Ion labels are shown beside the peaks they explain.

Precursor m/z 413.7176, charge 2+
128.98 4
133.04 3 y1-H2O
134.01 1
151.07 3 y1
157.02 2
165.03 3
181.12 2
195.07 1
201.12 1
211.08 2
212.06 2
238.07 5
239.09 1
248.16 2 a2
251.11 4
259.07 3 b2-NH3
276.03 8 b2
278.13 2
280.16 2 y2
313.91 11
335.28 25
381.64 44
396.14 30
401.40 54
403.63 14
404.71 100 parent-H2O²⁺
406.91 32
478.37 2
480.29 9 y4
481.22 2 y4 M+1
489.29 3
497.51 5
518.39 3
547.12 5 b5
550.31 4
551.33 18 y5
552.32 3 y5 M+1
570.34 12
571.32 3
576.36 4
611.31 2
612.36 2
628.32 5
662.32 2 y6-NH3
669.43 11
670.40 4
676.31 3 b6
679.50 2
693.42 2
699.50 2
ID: M(+15.99)QASIEK(+4.03)
Posterior probability: 75%
Runners-up: something else - 25%
Measured neutral mass: 825.421 Da

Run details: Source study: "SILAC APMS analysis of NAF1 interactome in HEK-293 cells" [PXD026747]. Species of origin: Homo sapiens. Experimental condition: strain: Flp-In T-REx 293; material: cells; time: 3 h induction. Peptides were produced with trypsin as the protease. The instrument used was LTQ Orbitrap Elite. The fragment scans are low resolution (about ±0.5 m/z).